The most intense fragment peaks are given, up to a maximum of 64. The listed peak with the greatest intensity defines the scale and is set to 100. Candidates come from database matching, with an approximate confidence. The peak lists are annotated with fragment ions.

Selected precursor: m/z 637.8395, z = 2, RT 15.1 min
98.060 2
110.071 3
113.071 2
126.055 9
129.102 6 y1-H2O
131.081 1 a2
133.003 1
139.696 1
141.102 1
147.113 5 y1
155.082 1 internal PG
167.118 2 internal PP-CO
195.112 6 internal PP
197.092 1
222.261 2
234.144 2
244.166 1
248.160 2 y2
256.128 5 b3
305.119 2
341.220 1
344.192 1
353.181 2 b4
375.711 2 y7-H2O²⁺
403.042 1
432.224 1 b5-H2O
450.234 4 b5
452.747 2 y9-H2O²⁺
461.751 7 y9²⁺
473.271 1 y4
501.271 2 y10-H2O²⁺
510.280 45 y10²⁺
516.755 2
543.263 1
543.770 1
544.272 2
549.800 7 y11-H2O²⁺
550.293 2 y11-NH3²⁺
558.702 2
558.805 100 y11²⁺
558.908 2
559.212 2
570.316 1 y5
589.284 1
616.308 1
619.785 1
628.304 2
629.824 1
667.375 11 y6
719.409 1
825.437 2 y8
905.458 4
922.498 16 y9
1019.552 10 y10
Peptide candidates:
#1 SAPPPGTPPPQTK, probability 99%
Mods: none
Chemical formula: C57H91N15O18
Monoisotopic mass: 1273.6667 Da
Precursor error: -1.7 ppm
Matched intensity: 82%
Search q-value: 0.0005
Order taken from the database: S1-A2, G6-T7, P10-Q11

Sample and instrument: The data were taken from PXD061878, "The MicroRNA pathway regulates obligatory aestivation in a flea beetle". Derived from Psylliodes chrysocephalus. Protein cleavage by trypsin. MS2 spectra: HCD, acquired on Q Exactive.